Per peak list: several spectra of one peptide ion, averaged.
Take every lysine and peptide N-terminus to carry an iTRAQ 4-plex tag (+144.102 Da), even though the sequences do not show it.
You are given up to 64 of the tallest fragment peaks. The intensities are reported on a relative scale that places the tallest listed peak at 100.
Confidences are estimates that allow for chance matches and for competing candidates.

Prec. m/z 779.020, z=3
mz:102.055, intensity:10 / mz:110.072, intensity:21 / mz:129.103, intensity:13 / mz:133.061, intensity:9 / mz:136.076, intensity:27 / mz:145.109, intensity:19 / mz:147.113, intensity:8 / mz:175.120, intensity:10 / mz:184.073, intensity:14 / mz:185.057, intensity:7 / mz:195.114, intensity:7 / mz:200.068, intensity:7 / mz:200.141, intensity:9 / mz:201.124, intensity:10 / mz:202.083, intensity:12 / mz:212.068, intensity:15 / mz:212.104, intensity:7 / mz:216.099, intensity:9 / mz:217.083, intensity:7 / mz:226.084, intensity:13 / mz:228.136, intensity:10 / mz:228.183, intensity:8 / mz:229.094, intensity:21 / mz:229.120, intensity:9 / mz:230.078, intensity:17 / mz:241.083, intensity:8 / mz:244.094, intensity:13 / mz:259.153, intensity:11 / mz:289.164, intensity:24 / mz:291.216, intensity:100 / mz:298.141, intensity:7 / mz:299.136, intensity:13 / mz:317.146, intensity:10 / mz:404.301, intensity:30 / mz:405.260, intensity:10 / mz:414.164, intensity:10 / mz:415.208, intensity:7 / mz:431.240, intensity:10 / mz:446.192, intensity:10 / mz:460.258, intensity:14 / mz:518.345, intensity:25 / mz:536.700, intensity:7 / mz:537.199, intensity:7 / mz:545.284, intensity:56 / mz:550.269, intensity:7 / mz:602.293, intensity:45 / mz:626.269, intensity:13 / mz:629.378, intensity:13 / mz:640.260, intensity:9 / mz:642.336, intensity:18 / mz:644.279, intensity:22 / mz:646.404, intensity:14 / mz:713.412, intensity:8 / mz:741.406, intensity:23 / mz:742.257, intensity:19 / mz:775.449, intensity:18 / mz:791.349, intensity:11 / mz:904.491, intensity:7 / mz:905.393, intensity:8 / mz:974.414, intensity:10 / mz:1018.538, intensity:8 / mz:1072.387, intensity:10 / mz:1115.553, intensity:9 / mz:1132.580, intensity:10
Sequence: NSS[+79.9663]NDFNSLNNEEQNIK
Probability correct: 0.55
Next best: NS[+79.9663]SNDFNSLNNEEQNIK (0.45)
Localization is not certain.
What each peak is, assuming the first:
mz:102.055, intensity:10, annotation:E immonium / mz:110.072, intensity:21, annotation:? / mz:129.103, intensity:13, annotation:? / mz:133.061, intensity:9, annotation:? / mz:136.076, intensity:27, annotation:? / mz:145.109, intensity:19, annotation:tag ion / mz:147.113, intensity:8, annotation:? / mz:175.120, intensity:10, annotation:? / mz:184.073, intensity:14, annotation:? / mz:185.057, intensity:7, annotation:? / mz:195.114, intensity:7, annotation:? / mz:200.068, intensity:7, annotation:? / mz:200.141, intensity:9, annotation:? / mz:201.124, intensity:10, annotation:? / mz:202.083, intensity:12, annotation:? / mz:212.068, intensity:15, annotation:? / mz:212.104, intensity:7, annotation:? / mz:216.099, intensity:9, annotation:? / mz:217.083, intensity:7, annotation:? / mz:226.084, intensity:13, annotation:? / mz:228.136, intensity:10, annotation:? / mz:228.183, intensity:8, annotation:? / mz:229.094, intensity:21, annotation:? / mz:229.120, intensity:9, annotation:? / mz:230.078, intensity:17, annotation:? / mz:241.083, intensity:8, annotation:? / mz:244.094, intensity:13, annotation:? / mz:259.153, intensity:11, annotation:b1 / mz:289.164, intensity:24, annotation:? / mz:291.216, intensity:100, annotation:y1 / mz:298.141, intensity:7, annotation:? / mz:299.136, intensity:13, annotation:? / mz:317.146, intensity:10, annotation:? / mz:404.301, intensity:30, annotation:y2 / mz:405.260, intensity:10, annotation:? / mz:414.164, intensity:10, annotation:? / mz:415.208, intensity:7, annotation:b3-H3PO4 / mz:431.240, intensity:10, annotation:? / mz:446.192, intensity:10, annotation:? / mz:460.258, intensity:14, annotation:? / mz:518.345, intensity:25, annotation:y3 / mz:536.700, intensity:7, annotation:? / mz:537.199, intensity:7, annotation:? / mz:545.284, intensity:56, annotation:? / mz:550.269, intensity:7, annotation:? / mz:602.293, intensity:45, annotation:? / mz:626.269, intensity:13, annotation:? / mz:629.378, intensity:13, annotation:y4-NH3 / mz:640.260, intensity:9, annotation:? / mz:642.336, intensity:18, annotation:? / mz:644.279, intensity:22, annotation:b5-H3PO4 / mz:646.404, intensity:14, annotation:y4 / mz:713.412, intensity:8, annotation:? / mz:741.406, intensity:23, annotation:? / mz:742.257, intensity:19, annotation:b5 / mz:775.449, intensity:18, annotation:y5 / mz:791.349, intensity:11, annotation:b6-H3PO4 / mz:904.491, intensity:7, annotation:y6 / mz:905.393, intensity:8, annotation:b7-H3PO4 / mz:974.414, intensity:10, annotation:? / mz:1018.538, intensity:8, annotation:y7 / mz:1072.387, intensity:10, annotation:b8-H2O / mz:1115.553, intensity:9, annotation:y8-NH3 / mz:1132.580, intensity:10, annotation:y8

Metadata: Source organism: Plasmodium falciparum. Fragmentation technique: HCD.